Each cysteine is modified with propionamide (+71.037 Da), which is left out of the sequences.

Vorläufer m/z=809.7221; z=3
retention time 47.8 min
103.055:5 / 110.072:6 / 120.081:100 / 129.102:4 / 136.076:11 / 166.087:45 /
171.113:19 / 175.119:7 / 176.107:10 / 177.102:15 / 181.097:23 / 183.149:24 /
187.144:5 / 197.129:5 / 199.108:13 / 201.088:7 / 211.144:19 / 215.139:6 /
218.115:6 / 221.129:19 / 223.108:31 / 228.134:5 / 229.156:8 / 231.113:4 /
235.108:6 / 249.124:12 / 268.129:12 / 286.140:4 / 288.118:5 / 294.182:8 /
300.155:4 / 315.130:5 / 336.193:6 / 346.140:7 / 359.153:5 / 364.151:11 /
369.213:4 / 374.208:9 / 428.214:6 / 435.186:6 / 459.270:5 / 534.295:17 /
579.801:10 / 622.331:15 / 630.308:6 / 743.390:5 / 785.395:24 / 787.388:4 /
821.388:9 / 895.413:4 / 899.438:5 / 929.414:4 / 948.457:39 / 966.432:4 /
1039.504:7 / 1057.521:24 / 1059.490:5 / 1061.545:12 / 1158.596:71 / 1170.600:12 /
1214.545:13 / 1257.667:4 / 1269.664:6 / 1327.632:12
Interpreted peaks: 110.07 immonium H, 120.08 immonium F, 166.09 y1, 221.13 a2, 223.11 y2, 231.11 b2-H2O, 249.12 b2, 268.13 int(EGV-H2O), 286.14 int(EGV), 288.12 int(TDA), 315.13 int(DAAG), 336.19 y3, 346.14 b3-H2O, 364.15 b3, 369.21 int(PTLG), 435.19 b4, 534.30 y5, 821.39 b17-H2O++, 895.41 b18-NH3++, 929.41 b9, 1214.55 b12, 1327.63 b13
First choice: FTDAAGQTHEGVITSGSFSPTLGF 90%
Chemical formula: C108H159N27O37; Calculated monoisotopic mass: 2426.1390 Da; Precursor error: +2.2 ppm; Matched intensity: 41%; Bonds covered: 10 of 23; Neutral mass: 2426.144 Da; Termini: one end was not made by the enzyme; Order not shown by the fragments: F1-T2, A5-H9, E10-V12, T14-S19, P20-T21

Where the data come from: Peptides were generated by digestion with trypsin. The mass spectrometer used for acquisition was Q Exactive.